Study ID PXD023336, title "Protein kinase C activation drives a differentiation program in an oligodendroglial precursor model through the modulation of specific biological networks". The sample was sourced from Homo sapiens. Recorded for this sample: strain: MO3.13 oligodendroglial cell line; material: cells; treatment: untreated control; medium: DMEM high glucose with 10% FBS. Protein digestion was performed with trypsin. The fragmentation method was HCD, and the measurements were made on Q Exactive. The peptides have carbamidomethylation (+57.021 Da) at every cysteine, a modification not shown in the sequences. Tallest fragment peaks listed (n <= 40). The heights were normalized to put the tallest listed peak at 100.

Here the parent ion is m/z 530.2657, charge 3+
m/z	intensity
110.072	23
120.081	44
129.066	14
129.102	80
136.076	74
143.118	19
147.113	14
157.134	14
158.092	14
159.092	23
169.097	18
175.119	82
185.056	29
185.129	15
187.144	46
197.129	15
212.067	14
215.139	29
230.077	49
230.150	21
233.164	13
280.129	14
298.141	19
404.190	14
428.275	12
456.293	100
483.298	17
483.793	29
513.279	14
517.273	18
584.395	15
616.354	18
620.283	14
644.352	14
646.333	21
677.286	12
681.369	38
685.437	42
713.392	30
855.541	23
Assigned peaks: y1+ 175.12, b2+ 230.15, b3++ 159.09, y1-NH3+ 158.09
Candidate sequences:
* KTSSSTSPLEPPSDR, low, 50%